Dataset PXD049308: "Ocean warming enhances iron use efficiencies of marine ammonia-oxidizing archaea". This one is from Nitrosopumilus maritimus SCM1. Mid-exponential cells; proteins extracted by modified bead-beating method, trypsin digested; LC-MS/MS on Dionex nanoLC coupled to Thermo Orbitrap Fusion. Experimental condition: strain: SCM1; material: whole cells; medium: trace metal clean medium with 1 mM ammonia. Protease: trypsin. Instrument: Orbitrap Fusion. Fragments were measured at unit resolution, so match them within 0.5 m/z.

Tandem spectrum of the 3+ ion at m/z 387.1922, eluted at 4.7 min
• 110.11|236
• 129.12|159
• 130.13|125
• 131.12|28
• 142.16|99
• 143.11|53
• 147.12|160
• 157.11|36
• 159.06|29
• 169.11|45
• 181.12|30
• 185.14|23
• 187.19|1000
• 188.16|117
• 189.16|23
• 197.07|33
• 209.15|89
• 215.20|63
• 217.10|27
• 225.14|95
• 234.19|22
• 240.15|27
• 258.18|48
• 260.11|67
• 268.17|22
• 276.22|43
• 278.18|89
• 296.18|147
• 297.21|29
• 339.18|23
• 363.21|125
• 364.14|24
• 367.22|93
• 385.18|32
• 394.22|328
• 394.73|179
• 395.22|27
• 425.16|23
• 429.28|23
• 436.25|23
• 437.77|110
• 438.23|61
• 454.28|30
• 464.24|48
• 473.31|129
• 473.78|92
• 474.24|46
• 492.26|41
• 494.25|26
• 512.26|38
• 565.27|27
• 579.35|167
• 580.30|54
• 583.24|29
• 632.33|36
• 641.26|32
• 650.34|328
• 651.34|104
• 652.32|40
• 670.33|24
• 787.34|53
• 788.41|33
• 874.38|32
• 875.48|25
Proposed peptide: TIASHASESEK
How sure: 0.99
Not ruled out: -
PTMs: none; Error: +2.7 ppm; Intensity explained: 59%; Protein: Elongation factor 1-alpha (tuf, A9A3J8); Protein positions: 37-47; Order not fixed by the main ion series: T1-I2, S7-E8
Peaks accounted for:
187.19 → a2
394.22 → y7++
650.34 → y6
110.11 → immonium H
579.35 → y5
147.12 → y1
129.12 → y1-H2O
473.31 → y9++
363.21 → y3
437.77 → y8++
651.34 → y6 iso1
215.20 → b2
580.30 → y5 iso1
787.34 → y7
276.22 → y2
632.33 → y6-H2O
788.41 → y7 iso1
874.38 → y8
364.14 → y3 iso1
268.17 → b3-H2O